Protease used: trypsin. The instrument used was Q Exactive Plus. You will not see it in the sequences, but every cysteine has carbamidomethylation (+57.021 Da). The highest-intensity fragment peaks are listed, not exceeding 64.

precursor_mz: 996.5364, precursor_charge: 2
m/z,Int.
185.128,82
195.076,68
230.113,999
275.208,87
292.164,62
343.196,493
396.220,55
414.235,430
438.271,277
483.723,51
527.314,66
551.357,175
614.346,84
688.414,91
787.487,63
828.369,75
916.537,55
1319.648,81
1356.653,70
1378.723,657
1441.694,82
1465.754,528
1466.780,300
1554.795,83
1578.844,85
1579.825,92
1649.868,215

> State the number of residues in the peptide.
Number of residues: 17.

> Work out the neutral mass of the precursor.
Multiplying (m/z − 1.00728) by 2 gives a neutral mass of 1991.058 Da.

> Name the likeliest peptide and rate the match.
TQIALSPNNHEVHIYKK, firm, 99%

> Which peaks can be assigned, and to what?
275.21: y2
438.27: y3
551.36: y4
688.41: y5
787.49: y6
916.54: y7
1378.72: y11
1465.75: y12
1578.84: y13
1649.87: y14
230.11: b2
343.20: b3
414.24: b4
527.31: b5
614.35: b6
1441.69: b13
1554.80: b14
396.22: b4-H2O
185.13: IA internal
292.16: YK internal

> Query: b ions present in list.
b2, b3, b4, b5, b6, b13 and b14.

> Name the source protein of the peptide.
Actin-related protein 2/3 complex subunit 1A (Arpc1a, Q9R0Q6), residues 21 to 37 (not unique: other genes encoding it, 1).

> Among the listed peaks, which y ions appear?
y2, y3, y4, y5, y6, y7, y11, y12, y13 and y14.

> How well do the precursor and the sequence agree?
Since the calculated m/z is 996.5367, the error works out to -0.3 ppm.